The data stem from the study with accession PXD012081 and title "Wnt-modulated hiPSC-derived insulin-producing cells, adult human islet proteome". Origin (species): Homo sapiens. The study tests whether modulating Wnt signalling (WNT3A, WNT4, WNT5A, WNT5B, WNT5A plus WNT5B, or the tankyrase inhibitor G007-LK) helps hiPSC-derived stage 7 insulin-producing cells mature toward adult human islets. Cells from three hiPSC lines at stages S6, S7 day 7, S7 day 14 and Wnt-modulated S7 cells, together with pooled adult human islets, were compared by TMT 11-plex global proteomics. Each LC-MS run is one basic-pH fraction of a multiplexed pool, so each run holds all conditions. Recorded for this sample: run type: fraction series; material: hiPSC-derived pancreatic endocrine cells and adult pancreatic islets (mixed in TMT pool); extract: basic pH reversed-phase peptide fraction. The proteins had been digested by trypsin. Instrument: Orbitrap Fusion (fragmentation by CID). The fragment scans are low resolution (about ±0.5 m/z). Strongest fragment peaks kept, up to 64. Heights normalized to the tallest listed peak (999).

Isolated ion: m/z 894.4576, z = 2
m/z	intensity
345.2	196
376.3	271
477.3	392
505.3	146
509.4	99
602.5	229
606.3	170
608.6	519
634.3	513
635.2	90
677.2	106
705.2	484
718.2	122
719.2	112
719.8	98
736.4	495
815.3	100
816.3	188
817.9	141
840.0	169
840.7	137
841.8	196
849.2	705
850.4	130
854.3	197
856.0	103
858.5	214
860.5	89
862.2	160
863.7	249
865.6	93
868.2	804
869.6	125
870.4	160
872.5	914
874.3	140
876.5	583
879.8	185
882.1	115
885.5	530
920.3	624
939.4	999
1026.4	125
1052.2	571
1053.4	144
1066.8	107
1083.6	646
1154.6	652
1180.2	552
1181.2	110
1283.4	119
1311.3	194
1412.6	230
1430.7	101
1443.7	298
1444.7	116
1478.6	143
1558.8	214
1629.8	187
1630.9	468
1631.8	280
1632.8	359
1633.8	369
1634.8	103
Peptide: (+229.16)-DC(+57.02)EAYALQMTK(+229.16) - almost certain
Mods: a TMT 6/10/11-plex tag on the N-terminus, carbamidomethylation on C2 and a TMT 6/10/11-plex tag on K11; Elemental formula: C71[13C]8H128N16[15N]2O24S2; Calculated monoisotopic mass: 1786.8999 Da; Intensity explained: 43%; Bond coverage: 9 of 10; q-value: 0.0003; Measured neutral mass: 1786.901 Da; Order taken from the database: Q8-M9
Explained peaks:
345.2	196	b_1
376.3	271	y_1
477.3	392	y_2
505.3	146	b_2
509.4	99	?
602.5	229	?
606.3	170	a_3
608.6	519	?
634.3	513	b_3
635.2	90	b_3 iso1
677.2	106	a_4
705.2	484	b_4
718.2	122	?
719.2	112	?
719.8	98	?
736.4	495	y_4
815.3	100	?
816.3	188	?
817.9	141	?
840.0	169	?
840.7	137	?
841.8	196	?
849.2	705	?
850.4	130	?
854.3	197	?
856.0	103	?
858.5	214	?
860.5	89	?
862.2	160	?
863.7	249	?
865.6	93	?
868.2	804	b_5
869.6	125	?
870.4	160	?
872.5	914	?
874.3	140	?
876.5	583	?
879.8	185	?
882.1	115	?
885.5	530	p-H2O(2+)
920.3	624	y_6
939.4	999	b_6
1026.4	125	?
1052.2	571	?
1053.4	144	?
1066.8	107	?
1083.6	646	y_7
1154.6	652	y_8
1180.2	552	?
1181.2	110	?
1283.4	119	?
1311.3	194	?
1412.6	230	b_10
1430.7	101	?
1443.7	298	y_10
1444.7	116	y_10 iso1
1478.6	143	?
1558.8	214	?
1629.8	187	?
1630.9	468	?
1631.8	280	?
1632.8	359	?
1633.8	369	?
1634.8	103	?